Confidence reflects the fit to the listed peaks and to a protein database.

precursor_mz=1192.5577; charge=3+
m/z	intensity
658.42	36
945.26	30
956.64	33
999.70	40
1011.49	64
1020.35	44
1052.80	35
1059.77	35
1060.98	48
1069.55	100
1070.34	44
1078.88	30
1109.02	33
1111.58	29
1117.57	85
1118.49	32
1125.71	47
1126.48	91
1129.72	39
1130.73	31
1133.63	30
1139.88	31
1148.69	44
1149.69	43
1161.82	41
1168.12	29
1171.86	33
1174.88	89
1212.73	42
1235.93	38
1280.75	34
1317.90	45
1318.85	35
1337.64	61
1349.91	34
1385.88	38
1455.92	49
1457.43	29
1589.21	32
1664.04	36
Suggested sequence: MSDLLQDVNQQLDQTANTLESTDQ[Deamidated]DIANQIRG
Conf.: 0.15
Lower-ranked matches: MSDLLQDVNQQLDQTAN[Deamidated]TLESTDQDIANQIRG (confidence 0.10); MSDLLQDVNQQLDQ[Deamidated]TANTLESTDQDIANQIRG (confidence 0.05); MSDLLQDVNQQ[Deamidated]LDQTANTLESTDQDIANQIRG (confidence 0.05); anything else (confidence 0.65)
Precursor neutral mass: 3574.651 Da
Fragment annotation under the best match:
658.42 → y6
1280.75 → y23++
1337.64 → y24++
1385.88 → b12
1129.72 → b20++
1664.04 → b30-H2O++
999.70 → b18-H2O++ or b9-NH3

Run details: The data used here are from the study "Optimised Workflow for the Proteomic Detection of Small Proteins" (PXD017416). Material from Bacillus subtilis subsp. subtilis str. 168 was analysed. Digestion of the proteins employed trypsin. Acquired with CID fragmentation. Fragment m/z values are accurate only to about 0.5.